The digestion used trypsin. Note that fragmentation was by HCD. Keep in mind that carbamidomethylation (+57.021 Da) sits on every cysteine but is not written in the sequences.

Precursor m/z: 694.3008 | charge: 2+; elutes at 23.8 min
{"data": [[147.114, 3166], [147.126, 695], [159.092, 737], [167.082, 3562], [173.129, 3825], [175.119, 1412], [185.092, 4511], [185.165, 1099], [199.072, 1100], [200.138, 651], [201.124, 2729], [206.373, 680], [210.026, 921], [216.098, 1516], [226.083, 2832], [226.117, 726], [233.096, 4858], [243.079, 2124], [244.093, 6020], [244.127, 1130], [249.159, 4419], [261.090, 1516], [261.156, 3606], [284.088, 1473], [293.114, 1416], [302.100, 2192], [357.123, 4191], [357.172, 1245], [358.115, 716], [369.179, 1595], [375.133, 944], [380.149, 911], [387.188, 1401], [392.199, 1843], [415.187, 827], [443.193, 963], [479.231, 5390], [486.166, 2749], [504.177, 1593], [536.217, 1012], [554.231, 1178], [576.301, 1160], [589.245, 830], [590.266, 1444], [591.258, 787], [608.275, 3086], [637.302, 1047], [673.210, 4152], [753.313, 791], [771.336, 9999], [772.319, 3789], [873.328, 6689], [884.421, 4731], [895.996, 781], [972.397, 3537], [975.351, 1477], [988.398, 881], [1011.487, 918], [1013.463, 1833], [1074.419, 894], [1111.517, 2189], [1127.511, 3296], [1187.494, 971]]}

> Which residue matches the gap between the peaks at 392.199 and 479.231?
Between the peaks lies a gap of 87.032, matching serine (S), for which the residue mass is 87.032.

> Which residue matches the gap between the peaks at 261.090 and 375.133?
Observed 114.043, residue mass 114.043, matched to asparagine (N).

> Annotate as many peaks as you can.
147.114	y1
261.156	y2
392.199	y3
479.231	y4
608.275	y5
771.336	y6
884.421	y7
1013.463	y8
1127.511	y9
261.090	b2
375.133	b3
504.177	b4
244.127	y2-NH3
590.266	y5-H2O
243.079	b2-H2O
357.123	b3-H2O
486.166	b4-H2O
233.096	a2
216.098	int NE-CO
226.083	int NE-H2O
244.093	int NE
293.114	int YE
380.149	int YES

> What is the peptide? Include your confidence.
{"EMNEIYESMNK": "secure"}